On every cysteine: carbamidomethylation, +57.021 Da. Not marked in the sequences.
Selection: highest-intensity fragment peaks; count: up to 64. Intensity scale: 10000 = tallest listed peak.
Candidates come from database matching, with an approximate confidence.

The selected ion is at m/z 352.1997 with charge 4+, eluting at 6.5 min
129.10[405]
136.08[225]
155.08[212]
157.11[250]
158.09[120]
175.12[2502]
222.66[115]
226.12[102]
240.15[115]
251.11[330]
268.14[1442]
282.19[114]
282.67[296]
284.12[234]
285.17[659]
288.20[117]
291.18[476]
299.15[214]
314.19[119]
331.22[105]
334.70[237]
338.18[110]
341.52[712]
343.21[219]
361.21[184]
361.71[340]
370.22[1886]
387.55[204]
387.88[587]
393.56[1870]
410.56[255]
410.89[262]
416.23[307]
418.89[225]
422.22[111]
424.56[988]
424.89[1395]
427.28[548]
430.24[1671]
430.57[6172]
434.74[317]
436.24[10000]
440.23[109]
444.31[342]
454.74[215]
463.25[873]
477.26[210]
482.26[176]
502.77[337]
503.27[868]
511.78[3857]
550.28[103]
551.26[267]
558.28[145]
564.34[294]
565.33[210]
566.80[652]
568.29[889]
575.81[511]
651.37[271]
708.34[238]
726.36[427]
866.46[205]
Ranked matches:
#1 VQRPGEASHLRR (0.99)
Calculated mass: 1404.7698 Da; Explained intensity: 59%; Bonds covered: 11 of 11; Taxon: Mus musculus; Precursor neutral mass: 1404.770 Da
Fragment matches: 175.12 is y1, 331.22 is y2, 444.31 is y3, 222.66 is y3^2, 291.18 is y4^2, 334.70 is y5^2, 370.22 is y6^2, 434.74 is y7^2, 463.25 is y8^2, 511.78 is y9^2, 341.52 is y9^3, 393.56 is y10^3, 436.24 is y11^3, 157.11 is y1-H2O, 158.09 is y1-NH3, 314.19 is y2-NH3, 427.28 is y3-NH3, 564.34 is y4-NH3, 282.67 is y4-NH3^2, 651.37 is y5-NH3, 361.21 is y6-H2O^2, 361.71 is y6-NH3^2, 454.74 is y8-NH3^2, 502.77 is y9-H2O^2, 503.27 is y9-NH3^2, 155.08 is int(PG), 284.12 is int(PGE), 285.17 is int(QR), 338.18 is int(SHL), 440.23 is int(RPGE)

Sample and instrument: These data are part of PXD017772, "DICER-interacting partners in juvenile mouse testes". The sample comes from Mus musculus. Anti-DICER or rabbit IgG immunoprecipitation from 17–18 dpp testis lysate, on-bead trypsin digestion; Easy-nLC1200 C18 nanoLC, 30 min gradient, Q Exactive HF-X data-dependent HCD top10; Mascot/Proteome Discoverer search. Experimental condition: material: testis lysate; time: 17-18 days postpartum; treatment: anti-DICER immunoprecipitation; extract: immunoprecipitate, on-bead trypsin digest. Cleaved with trypsin. These are HCD spectra acquired on Q Exactive HF-X.